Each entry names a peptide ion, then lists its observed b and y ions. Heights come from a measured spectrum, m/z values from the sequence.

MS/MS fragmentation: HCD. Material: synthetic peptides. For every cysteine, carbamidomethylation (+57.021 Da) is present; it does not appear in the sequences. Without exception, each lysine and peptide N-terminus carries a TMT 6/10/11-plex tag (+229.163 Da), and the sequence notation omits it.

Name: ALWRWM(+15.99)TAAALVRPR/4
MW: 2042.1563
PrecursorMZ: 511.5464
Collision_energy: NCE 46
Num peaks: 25
175.119 779 y1
214.640 20 y3++
264.174 70 y4++
272.172 679 y2
301.207 729 b1
320.716 90 y5++
356.235 180 y6++
378.740 400 b4++
391.753 180 y7++
414.291 919 b2
427.272 999 y8++
428.273 180 y3
471.779 90 b5++
477.796 260 y9++
527.341 160 y4
545.297 60 b6++
591.338 60 b13+++
595.821 100 b7++
600.371 350 b3
631.339 130 b8++
640.425 120 y5
666.858 110 b9++
711.462 190 y6
782.500 100 y7
853.537 40 y8

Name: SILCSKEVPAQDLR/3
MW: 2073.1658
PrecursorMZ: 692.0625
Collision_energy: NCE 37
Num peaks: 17
175.119 70 y1
288.203 300 y2
317.202 999 b1
430.286 979 b2
543.370 979 b3
574.349 80 b6++
642.877 90 y9++
686.393 839 y10++
703.401 639 b4
766.409 559 y11++
790.433 460 b5
822.951 639 y12++
836.479 70 b11++
879.493 230 y13++
950.534 190 b13++
1371.779 90 y10
1531.810 120 y11

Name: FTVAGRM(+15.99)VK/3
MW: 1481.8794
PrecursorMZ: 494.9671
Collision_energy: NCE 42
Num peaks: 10
376.276 999 y1
377.239 290 b1
431.261 440 b6++
475.344 500 y2
478.286 609 b2
577.355 579 b3
622.380 190 y3
648.392 360 b4
705.413 210 b5
1106.655 220 y8

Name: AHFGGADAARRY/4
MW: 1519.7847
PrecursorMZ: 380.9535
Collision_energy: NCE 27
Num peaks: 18
219.637 150 b2++
293.171 30 b3++
301.207 200 b1
318.682 300 y5++
321.682 40 b4++
338.182 10 y2
350.192 50 b5++
361.849 40 y10+++
376.196 10 y6++
385.711 20 b6++
407.535 10 y11+++
411.714 20 y7++
438.266 579 b2
440.225 160 y8++
443.224 150 b7++
468.736 999 y9++
478.743 10 b8++
542.270 370 y10++

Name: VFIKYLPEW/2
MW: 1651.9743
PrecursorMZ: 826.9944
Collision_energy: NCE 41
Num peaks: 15
205.097 40 y1
329.239 699 b1
334.140 30 y2
431.193 150 y3
473.828 999 b4++
476.307 899 b2
544.277 20 y4
555.360 999 b5++
589.391 589 b3
611.902 370 b6++
724.950 70 b8++
946.649 390 b4
1109.712 150 b5
1222.796 60 b6
1324.750 40 y8

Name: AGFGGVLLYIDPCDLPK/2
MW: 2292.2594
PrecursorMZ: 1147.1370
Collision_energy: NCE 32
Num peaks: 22
301.207 80 b1
358.229 50 b2
376.276 170 y1
473.328 849 y2
505.297 80 b3
562.319 60 b4
586.413 529 y3
619.340 110 b5
701.440 40 y4
718.409 270 b6
831.493 350 b7
861.470 20 y5
944.577 380 b8
958.523 999 y6
1073.550 130 y7
1107.640 200 b9
1186.634 70 y8
1220.724 120 b10
1335.751 470 b11
1349.697 80 y9
1575.865 20 y11
1707.861 70 b14

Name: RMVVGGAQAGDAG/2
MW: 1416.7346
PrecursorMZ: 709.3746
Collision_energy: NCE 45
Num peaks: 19
147.076 440 y2
262.103 30 y3
386.271 410 b1
390.162 10 y5
415.249 709 b6++
450.768 420 b7++
514.797 999 b8++
517.312 160 b2
550.316 90 b9++
578.827 80 b10++
616.380 180 b3
636.340 160 b11++
715.449 100 b4
772.470 100 b5
829.492 390 b6
900.529 400 b7
1028.587 120 b8
1156.646 20 b10
1271.673 20 b11

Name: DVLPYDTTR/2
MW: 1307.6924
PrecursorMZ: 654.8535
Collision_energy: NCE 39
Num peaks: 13
175.119 480 y1
276.167 80 y2
345.197 689 b1
377.214 999 y3
444.266 659 b2
492.241 50 y4
557.350 829 b3
752.357 220 y6
817.466 50 b5
865.441 80 y7
932.493 200 b6
964.510 190 y8
1033.540 20 b7

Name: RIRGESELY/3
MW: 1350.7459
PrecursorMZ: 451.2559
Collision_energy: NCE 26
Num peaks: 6
182.081 260 y1
295.165 30 y2
421.264 20 b5++
464.780 30 b6++
529.301 999 b7++
585.843 470 b8++

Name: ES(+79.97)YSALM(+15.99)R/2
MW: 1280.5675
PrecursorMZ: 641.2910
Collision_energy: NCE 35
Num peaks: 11
175.119 999 y1
322.154 80 y2
359.213 659 b1
435.238 80 y3
506.276 90 y4
526.211 210 b2
593.308 150 y5
756.371 250 y6
776.307 90 b4
847.344 200 b5
960.428 190 b6

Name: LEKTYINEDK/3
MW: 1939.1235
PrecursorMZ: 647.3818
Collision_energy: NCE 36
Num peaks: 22
343.254 200 b1
376.276 999 y1
415.281 170 b3++
465.805 400 b4++
472.297 230 b2
491.303 290 y2
547.337 849 b5++
603.879 410 b6++
620.345 210 y3
660.900 290 b7++
725.421 190 b8++
734.388 659 y4
734.924 220 y8++
782.935 629 b9++
799.445 300 y9++
829.555 30 b3
847.472 430 y5
930.602 60 b4
1010.536 190 y6
1093.666 80 b5
1111.583 160 y7
1206.750 50 b6

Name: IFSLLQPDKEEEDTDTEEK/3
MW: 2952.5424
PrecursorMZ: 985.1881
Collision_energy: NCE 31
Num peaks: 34
343.254 519 b1
376.276 300 y1
490.323 230 b2
505.318 190 y2
577.355 190 b3
634.361 60 y3
690.439 320 b4
735.409 519 y4
750.963 120 b9++
803.523 380 b5
815.484 180 b10++
850.436 80 y5
880.006 180 b11++
905.952 999 y11++
931.581 589 b6
944.527 160 b12++
951.483 440 y6
963.465 40 y12++
1002.041 529 b13++
1011.991 779 y13++
1052.564 60 b14++
1066.510 130 y7
1076.021 190 y14++
1110.078 410 b15++
1132.563 220 y15++
1143.661 320 b8
1189.105 100 y16++
1195.553 100 y8
1225.123 100 b17++
1232.621 170 y17++
1289.644 110 b18++
1306.155 380 y18++
1324.595 80 y9
1453.638 40 y10